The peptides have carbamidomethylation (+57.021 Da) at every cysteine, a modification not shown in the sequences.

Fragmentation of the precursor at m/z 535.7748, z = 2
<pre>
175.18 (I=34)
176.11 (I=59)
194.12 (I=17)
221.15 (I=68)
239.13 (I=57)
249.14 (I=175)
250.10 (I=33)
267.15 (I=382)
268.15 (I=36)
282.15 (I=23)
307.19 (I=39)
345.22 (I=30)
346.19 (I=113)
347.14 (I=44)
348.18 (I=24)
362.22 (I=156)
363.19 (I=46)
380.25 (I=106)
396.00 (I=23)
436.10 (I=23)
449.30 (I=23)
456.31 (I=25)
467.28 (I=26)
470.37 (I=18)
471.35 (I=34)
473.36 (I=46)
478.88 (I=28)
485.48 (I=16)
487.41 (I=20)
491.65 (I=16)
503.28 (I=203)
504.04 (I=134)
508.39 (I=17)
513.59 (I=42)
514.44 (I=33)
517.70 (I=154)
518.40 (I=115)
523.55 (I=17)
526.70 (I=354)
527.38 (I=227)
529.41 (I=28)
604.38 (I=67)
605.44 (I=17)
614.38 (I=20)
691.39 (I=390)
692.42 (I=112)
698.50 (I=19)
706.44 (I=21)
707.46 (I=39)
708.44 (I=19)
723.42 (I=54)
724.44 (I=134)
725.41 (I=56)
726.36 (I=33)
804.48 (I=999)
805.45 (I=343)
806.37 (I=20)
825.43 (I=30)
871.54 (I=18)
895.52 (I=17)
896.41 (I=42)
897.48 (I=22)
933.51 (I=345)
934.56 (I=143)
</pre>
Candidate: HEISMQVAR
Match confidence: near certain, 99%
Elemental formula: C44H75N15O14S
Calculated mass: 1069.5339 Da
Matched intensity: 68%
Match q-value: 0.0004
Stretches of unproven order: none
Annotation:
175.18 y1
239.13 a2
249.14 b2-H2O
267.15 b2
345.22 y3
346.19 y6++
362.22 b3-H2O
363.19 b3-H2O iso1
380.25 b3
449.30 b4-H2O
456.31 y4-NH3
467.28 b4
473.36 y4
526.70 precursor-H2O++
604.38 y5
605.44 y5 iso1
691.39 y6
692.42 y6 iso1
726.36 b6
804.48 y7
805.45 y7 iso1
825.43 b7
896.41 b8
897.48 b8 iso1
933.51 y8
934.56 y8 iso1

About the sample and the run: Sample details: run type: standard; material: synthetic tryptic peptide pool. Instrument: Orbitrap Fusion ETD (fragmentation by CID). MS2 resolution: low (0.5 m/z tolerance). Material: synthetic peptides.